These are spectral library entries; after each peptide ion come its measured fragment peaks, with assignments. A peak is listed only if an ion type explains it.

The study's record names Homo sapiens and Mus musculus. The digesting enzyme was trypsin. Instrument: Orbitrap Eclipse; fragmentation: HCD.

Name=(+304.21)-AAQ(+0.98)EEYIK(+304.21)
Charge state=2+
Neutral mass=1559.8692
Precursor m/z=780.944
Product m/z;rel. int.;assignment
136.076;108;imm. Y
305.214;552;intact tag
348.257;377;a1+
376.252;827;b1+
447.289;637;b2+
451.320;999;y1+
564.404;293;y2+
576.331;307;b3+
677.378;99;a4+
705.373;393;b4+
727.467;304;y3+
806.422;202;a5+
834.416;686;b5+
856.508;126;y4+
969.486;226;a6+
985.550;99;y5+
997.479;570;b6+
1110.564;209;b7+
1185.629;116;y7+
$$$$
Confidence: very high, 99%

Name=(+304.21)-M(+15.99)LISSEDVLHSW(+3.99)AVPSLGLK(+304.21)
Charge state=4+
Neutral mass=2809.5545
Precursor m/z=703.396
Product m/z;rel. int.;assignment
157.097;142;internal PS-CO
167.082;166;internal PS-H2O
185.092;202;internal PS
225.098;65;internal HS
251.150;46;internal LH
305.215;93;intact tag
332.109;37;internal SED
355.198;59;internal AVPS
415.173;58;internal HSW(+3.99)
419.141;68;internal SSED
451.320;999;y1+
452.250;188;b1+
459.801;97;y6++
486.210;69;internal HSW(+3.99)A
501.336;61;b2-CH4SO+
564.405;271;y2+
565.335;227;b2+
614.420;99;b3-CH4SO+
621.426;827;y3+
678.418;190;b3+
723.385;145;b10++
734.510;147;y4+
757.897;36;b11-H2O++
765.450;61;b4+
766.905;144;b11++
821.542;136;y5+
852.933;78;b12-H2O++
853.434;94;b12-H2O++ isotope
861.938;175;b12++
897.457;186;b13++
918.595;120;y6+
981.523;41;b6+
1032.553;202;b7-CH4SO+
1096.551;254;b7+
1131.622;148;b8-CH4SO+
1195.620;216;b8+
1244.705;191;b9-CH4SO+
1308.703;296;b9+
$$$$
Confidence: high, 90%